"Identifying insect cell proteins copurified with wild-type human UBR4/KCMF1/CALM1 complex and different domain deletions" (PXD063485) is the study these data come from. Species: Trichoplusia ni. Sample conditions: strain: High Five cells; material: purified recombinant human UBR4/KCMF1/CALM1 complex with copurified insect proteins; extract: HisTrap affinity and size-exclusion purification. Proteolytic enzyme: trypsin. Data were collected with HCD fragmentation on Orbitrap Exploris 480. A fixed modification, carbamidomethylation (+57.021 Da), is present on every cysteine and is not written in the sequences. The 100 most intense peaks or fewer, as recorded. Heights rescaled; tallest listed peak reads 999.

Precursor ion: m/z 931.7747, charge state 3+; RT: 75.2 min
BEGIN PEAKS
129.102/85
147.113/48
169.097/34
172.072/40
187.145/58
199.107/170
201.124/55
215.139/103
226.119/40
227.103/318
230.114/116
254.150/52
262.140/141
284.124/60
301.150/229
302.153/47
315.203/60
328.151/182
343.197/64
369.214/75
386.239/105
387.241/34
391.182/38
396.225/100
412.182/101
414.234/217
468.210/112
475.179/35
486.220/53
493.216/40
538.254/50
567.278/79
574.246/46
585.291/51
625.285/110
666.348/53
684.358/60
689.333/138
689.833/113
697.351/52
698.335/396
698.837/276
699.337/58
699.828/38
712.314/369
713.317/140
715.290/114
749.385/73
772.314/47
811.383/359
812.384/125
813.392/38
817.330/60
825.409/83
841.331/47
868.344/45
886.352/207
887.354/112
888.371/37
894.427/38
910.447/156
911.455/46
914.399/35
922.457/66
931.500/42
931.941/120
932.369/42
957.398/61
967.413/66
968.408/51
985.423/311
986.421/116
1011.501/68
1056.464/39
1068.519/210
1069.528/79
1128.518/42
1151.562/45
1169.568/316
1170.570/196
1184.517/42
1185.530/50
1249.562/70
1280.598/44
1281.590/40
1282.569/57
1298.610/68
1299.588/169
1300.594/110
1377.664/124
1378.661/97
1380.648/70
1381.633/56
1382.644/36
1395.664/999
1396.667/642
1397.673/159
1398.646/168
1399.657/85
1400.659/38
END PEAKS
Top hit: LTGAAPADQSTN(+0.98)GNVPETGTVVSSFEDK, probability 95%
Mods: deamidation on N12; Molecular formula: C117H185N31O48; Mass error: +1.2 ppm; Cleavages seen: 21 of 27; Protein match: Interferon-inducible double-stranded RNA-dependent protein kinase activator A homolog isoform X1 (LOC113498572, A0A7E5W1E9); Location: 150-177; Species: Trichoplusia ni
Assignments: 129.10 y1-H2O; 147.11 y1; 169.10 int(AP); 172.07 int(GN); 187.15 a2; 199.11 int(PE-CO); 201.12 int(TV); 215.14 b2; 227.10 int(PE); 230.11 int(TGA); 254.15 b3-H2O; 262.14 y2; 284.12 int(PAD); 301.15 int(TGAA); 302.15 int(TGAA)+i; 315.20 a4; 328.15 int(PET); 343.20 b4; 386.24 a5; 387.24 a5+i; 391.18 y3; 396.23 b5-H2O; 412.18 int(PADQ); 414.23 b5; 486.22 int(PETGT); 538.25 y4; 585.29 y11^2; 625.29 y5; 689.33 y13-H2O^2; 689.83 y13-H2O^2+i; 697.35 b8; 698.34 y13^2; 698.84 y13^2+i; 699.34 y13^2+2i; 712.31 y6; 713.32 y6+i; 811.38 y7; 812.38 y7+i; 813.39 y7+2i; 825.41 b9; 894.43 b10-H2O; 910.45 y8; 911.46 y8+i; 1011.50 y9; 1068.52 y10; 1069.53 y10+i; 1128.52 b12; 1151.56 y11-H2O; 1169.57 y11; 1170.57 y11+i; 1185.53 b13; 1280.60 y12-H2O; 1281.59 y12-H2O+i; 1298.61 y12; 1299.59 b14; 1300.59 b14+i; 1377.66 y13-H2O; 1378.66 y13-H2O+i; 1380.65 b15-H2O; 1381.63 b15-NH3; 1382.64 b15-NH3+i; 1395.66 y13; 1396.67 y13+i; 1397.67 y13+2i; 1398.65 b15; 1399.66 b15+i; 1400.66 b15+2i